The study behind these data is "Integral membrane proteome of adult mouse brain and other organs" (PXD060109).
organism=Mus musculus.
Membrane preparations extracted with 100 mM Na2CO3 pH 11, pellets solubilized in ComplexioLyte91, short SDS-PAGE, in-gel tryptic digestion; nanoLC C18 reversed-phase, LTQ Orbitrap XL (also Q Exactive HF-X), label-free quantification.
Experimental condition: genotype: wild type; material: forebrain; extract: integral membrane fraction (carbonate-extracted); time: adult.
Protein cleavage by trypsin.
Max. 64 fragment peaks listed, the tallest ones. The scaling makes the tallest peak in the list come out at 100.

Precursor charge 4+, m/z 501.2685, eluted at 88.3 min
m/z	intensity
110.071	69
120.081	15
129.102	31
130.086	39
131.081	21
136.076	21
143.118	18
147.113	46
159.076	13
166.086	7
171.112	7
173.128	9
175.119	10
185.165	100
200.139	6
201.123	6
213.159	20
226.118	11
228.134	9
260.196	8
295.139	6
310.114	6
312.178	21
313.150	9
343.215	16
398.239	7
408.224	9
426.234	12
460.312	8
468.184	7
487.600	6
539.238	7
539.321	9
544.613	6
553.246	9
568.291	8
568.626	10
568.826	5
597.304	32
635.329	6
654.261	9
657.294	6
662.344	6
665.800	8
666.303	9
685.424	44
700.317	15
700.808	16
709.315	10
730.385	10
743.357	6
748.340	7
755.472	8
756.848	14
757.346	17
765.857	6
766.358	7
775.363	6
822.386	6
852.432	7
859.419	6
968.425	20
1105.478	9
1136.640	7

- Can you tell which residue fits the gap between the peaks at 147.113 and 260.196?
  The observed gap, 113.083, agrees with the residue mass of leucine or isoleucine (L/I), 113.084.

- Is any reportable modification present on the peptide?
  No modifications to list.

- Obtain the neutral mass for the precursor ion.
  2001.045 Da, found by subtracting 1.00728 from the m/z and multiplying the difference by 4.

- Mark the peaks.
  147.113 -> y1, 260.196 -> y2, 460.312 -> y4, 685.424 -> y6, 343.215 -> y6^2+, 1136.640 -> y10, 568.826 -> y10^2+, 544.613 -> y14^3+, 568.291 -> y15^3+, 597.304 -> y16^3+, 213.159 -> b2, 129.102 -> y1-H2O, 130.086 -> y1-NH3, 185.165 -> a2, 131.081 -> int SA-CO, 159.076 -> int SA, 173.128 -> int LS-CO, 200.139 -> int LN-CO, 201.123 -> int LS, 226.118 -> int PQ, 228.134 -> int LN, 295.139 -> int PQS-H2O, 310.114 -> int GDH, 313.150 -> int PQS, 426.234 -> int PQSL, 539.321 -> int PQSLI, 110.071 -> immonium H, 568.626 -> y15^3+ M+1

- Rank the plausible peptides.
  VLSAGDHWSLNHPQSLIK (confident, 99%)

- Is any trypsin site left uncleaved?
  No missed cleavages.